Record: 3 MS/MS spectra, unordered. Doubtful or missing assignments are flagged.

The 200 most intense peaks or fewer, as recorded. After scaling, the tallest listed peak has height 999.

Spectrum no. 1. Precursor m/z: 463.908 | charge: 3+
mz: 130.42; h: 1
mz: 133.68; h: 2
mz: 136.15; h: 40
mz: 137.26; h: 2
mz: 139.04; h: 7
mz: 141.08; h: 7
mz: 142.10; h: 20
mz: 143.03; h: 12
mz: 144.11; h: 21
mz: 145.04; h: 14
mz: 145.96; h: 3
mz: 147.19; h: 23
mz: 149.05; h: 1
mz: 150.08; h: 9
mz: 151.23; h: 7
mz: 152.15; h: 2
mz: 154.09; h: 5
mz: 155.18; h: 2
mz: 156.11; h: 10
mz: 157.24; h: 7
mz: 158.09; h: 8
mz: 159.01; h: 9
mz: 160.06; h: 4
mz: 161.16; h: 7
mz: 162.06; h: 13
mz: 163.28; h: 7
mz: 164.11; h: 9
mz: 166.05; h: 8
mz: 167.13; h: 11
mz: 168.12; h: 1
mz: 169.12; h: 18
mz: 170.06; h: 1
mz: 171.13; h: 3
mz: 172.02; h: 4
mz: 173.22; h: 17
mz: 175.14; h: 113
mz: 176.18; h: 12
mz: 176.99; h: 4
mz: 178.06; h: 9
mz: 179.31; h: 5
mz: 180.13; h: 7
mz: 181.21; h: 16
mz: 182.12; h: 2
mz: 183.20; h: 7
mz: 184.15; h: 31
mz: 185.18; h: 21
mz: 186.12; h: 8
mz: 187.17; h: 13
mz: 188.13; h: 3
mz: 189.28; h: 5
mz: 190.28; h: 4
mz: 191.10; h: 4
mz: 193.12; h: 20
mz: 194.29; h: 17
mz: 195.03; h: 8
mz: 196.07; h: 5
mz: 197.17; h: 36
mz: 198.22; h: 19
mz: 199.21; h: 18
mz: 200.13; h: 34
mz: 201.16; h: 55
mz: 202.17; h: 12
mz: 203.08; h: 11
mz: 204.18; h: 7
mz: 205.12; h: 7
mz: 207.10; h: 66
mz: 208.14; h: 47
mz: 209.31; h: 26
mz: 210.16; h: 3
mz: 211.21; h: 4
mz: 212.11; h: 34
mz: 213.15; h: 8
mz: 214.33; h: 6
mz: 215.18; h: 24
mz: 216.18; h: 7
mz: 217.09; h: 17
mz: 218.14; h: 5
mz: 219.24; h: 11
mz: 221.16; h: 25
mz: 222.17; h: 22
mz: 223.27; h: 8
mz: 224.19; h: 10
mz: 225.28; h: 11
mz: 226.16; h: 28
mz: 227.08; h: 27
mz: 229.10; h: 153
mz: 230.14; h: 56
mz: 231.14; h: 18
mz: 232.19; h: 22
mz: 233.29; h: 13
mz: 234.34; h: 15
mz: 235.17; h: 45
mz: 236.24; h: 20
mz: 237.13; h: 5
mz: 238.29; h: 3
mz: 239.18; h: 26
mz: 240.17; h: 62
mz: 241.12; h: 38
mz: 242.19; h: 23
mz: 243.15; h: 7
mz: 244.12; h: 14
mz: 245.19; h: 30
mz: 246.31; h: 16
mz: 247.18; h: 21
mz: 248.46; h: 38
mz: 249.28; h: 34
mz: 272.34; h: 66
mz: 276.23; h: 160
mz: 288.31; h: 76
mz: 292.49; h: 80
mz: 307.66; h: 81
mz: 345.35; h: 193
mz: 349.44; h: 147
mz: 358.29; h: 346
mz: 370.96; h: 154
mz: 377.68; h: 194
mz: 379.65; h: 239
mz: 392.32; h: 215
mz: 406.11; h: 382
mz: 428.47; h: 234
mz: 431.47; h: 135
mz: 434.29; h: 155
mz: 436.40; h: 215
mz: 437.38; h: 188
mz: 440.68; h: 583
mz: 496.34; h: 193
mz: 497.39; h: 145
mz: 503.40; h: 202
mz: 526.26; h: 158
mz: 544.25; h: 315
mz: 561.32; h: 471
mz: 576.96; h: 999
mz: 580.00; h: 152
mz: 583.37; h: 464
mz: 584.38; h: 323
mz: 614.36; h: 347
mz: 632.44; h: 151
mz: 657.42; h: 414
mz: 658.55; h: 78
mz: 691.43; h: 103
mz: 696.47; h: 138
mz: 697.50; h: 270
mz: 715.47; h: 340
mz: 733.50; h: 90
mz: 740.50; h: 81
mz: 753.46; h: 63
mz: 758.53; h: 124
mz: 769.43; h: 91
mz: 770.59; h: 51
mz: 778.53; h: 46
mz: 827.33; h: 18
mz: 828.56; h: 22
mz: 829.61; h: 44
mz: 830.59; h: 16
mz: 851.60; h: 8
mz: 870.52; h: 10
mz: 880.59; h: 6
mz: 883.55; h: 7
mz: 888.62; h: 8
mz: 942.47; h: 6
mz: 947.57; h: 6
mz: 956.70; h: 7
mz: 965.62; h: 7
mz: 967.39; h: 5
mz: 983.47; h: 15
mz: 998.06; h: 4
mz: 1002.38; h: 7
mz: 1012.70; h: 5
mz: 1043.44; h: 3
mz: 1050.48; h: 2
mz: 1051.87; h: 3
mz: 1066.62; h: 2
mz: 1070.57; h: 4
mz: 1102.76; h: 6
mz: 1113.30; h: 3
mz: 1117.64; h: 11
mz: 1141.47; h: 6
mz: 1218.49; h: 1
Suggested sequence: (+57.02)-RNESLTATDGLR (prob. 65%) / RNE(+57.02)SLTATDGLR (prob. 10%)
Too few site-determining ions to place the modification firmly.
Precursor neutral mass: 1388.702 Da
Labelled peaks (first sequence): 561.32: y5, 657.42: b5, 358.29: y7-H2O++, 544.25: b4, 379.65: b6++, 345.35: y3, 526.26: b4-H2O, 370.96: b6-H2O++, 229.10: b3++, 580.00: y11-H2O++, 632.44: y6, 758.53: b6, 175.14: y1, 733.50: y7, 307.66: y6-H2O++, 740.50: b6-H2O, 658.55: b5 isotope, 288.31: y2

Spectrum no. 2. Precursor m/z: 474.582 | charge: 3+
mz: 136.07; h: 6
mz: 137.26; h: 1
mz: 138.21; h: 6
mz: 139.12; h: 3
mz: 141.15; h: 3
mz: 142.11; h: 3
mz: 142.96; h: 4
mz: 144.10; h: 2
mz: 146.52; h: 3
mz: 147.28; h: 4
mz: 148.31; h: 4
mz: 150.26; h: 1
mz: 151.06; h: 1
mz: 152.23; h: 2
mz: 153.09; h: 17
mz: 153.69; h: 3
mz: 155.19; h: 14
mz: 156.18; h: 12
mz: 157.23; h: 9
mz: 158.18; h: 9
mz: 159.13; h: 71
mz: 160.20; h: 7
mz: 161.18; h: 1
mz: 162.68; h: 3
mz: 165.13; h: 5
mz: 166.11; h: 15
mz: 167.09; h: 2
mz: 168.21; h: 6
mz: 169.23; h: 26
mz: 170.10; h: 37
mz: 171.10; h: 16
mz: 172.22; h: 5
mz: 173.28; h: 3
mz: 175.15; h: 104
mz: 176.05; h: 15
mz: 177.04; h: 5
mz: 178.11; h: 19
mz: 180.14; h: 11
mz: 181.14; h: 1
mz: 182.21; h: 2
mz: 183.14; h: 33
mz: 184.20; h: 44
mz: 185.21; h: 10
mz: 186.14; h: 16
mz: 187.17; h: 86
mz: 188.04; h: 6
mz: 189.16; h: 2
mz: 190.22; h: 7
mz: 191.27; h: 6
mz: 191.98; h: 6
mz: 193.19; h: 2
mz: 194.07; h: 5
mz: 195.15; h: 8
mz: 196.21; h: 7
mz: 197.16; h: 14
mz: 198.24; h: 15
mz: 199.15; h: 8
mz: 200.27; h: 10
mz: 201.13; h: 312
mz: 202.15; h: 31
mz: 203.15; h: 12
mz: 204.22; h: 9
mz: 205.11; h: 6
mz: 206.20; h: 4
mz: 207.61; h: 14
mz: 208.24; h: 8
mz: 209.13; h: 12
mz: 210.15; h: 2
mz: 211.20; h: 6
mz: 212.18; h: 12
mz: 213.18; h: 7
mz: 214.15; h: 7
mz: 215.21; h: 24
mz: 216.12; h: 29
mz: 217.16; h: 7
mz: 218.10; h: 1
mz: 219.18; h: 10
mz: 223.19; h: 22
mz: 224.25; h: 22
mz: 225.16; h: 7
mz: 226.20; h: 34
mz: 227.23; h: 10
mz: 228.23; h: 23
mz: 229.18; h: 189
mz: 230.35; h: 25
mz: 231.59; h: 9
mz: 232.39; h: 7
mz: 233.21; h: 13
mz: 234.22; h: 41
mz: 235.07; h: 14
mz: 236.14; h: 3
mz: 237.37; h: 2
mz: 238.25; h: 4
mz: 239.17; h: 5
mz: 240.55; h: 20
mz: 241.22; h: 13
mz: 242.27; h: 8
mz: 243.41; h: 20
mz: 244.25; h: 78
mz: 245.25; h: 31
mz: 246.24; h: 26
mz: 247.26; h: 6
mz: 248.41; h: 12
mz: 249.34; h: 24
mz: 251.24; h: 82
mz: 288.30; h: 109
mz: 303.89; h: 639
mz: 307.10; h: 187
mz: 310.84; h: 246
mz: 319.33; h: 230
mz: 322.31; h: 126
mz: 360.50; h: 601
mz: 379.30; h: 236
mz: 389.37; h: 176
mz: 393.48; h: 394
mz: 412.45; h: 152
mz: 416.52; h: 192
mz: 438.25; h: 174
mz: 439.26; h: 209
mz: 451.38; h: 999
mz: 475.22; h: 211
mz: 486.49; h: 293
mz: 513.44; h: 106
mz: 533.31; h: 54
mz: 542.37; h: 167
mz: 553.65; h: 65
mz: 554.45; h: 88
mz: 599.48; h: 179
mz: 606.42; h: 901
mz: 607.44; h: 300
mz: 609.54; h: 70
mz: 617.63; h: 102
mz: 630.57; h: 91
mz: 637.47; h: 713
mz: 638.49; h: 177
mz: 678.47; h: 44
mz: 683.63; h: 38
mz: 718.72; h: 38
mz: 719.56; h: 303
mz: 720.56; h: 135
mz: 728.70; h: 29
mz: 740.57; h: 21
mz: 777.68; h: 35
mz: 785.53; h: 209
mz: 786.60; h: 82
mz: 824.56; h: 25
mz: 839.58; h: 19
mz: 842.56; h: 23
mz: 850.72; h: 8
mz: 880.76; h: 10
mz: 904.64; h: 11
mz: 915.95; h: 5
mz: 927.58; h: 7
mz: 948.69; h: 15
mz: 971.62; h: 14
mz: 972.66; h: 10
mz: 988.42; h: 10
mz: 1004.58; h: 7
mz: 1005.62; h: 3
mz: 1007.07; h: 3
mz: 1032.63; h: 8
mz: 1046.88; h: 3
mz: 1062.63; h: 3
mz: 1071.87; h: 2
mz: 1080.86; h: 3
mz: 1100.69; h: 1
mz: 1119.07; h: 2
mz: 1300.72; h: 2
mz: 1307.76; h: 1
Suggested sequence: K(+57.02)NLEGWWYIR (prob. 40%) / KNLE(+57.02)GWWYIR (prob. 25%) / (+57.02)-KNLEGWWYIR (prob. 10%)
Too few site-determining ions to place the modification firmly.
Precursor neutral mass: 1420.724 Da
Labelled peaks (first sequence): 451.38: y3, 637.47: y4, 393.48: b6++, 486.49: b7++, 319.33: y4++, 785.53: b6, 599.48: b5, 638.49: y4 isotope, 542.37: b4, 412.45: y5++, 288.30: y2, 175.15: y1, 786.60: b6 isotope, 159.13: imm. W, 226.20: y3++

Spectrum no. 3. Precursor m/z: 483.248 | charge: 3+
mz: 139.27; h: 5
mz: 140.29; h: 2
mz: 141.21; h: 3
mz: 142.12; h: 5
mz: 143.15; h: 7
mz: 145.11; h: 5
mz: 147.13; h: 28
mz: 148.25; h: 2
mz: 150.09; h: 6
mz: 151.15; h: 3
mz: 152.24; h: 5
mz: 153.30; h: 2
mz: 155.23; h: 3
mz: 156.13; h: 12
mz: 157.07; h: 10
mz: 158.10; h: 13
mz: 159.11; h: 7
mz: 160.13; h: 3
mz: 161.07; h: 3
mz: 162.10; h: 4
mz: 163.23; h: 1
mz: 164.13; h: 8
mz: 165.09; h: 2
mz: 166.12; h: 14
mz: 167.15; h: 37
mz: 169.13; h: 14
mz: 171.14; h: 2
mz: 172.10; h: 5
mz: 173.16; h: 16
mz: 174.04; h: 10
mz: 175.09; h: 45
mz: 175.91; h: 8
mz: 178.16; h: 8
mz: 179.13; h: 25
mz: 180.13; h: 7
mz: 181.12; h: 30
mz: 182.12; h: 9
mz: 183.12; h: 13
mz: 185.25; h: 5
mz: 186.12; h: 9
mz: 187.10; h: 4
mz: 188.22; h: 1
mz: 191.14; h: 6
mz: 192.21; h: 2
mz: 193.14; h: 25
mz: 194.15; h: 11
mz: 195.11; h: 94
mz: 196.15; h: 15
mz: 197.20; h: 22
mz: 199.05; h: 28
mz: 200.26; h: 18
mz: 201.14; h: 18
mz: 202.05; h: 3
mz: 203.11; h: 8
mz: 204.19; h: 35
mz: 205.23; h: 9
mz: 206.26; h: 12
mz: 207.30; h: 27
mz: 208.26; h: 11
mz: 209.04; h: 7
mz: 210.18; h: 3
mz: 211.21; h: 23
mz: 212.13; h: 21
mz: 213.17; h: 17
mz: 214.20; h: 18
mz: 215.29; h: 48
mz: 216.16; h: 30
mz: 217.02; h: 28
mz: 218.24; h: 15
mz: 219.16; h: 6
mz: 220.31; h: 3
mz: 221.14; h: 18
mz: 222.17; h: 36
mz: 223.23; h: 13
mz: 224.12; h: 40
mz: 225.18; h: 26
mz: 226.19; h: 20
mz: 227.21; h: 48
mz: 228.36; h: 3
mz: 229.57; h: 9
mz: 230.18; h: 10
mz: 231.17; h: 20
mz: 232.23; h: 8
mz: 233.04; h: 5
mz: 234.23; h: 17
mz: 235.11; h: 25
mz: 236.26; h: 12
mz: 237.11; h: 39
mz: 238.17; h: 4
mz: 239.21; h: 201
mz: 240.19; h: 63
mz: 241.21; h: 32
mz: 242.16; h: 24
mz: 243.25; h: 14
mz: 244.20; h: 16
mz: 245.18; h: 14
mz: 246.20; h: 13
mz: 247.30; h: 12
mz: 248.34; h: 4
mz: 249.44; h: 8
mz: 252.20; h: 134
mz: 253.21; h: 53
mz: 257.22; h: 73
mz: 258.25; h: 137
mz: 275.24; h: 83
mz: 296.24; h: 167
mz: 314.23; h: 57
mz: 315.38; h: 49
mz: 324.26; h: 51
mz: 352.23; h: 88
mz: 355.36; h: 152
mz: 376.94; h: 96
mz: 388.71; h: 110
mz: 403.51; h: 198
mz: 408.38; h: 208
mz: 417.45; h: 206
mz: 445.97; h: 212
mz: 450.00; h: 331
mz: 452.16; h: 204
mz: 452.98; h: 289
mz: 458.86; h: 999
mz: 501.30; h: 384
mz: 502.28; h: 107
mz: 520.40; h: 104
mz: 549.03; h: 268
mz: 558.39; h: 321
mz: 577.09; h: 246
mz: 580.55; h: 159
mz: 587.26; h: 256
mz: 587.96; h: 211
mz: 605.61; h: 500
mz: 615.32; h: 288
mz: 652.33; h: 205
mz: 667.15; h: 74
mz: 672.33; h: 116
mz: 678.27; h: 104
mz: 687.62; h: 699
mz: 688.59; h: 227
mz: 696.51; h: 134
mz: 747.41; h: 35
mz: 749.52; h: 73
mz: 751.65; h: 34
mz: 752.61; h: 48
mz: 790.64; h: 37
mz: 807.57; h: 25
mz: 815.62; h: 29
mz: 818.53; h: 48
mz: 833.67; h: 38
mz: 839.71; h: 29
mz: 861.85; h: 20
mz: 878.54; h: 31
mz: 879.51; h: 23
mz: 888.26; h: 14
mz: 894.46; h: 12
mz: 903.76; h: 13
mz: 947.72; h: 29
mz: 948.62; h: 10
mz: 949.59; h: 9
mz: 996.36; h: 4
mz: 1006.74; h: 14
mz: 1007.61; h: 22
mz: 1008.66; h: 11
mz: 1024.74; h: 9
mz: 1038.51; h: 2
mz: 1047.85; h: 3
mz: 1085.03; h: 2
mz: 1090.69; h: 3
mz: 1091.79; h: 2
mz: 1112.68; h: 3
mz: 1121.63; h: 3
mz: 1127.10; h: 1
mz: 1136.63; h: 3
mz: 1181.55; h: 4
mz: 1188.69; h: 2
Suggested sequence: no reliable match
Precursor neutral mass: 1446.722 Da

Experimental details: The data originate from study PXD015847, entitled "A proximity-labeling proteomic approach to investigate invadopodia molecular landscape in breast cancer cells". The sample was sourced from Homo sapiens. The protease used was trypsin. What were the spectra measured on? LTQ Orbitrap Velos. MS2 resolution: low (0.5 m/z tolerance).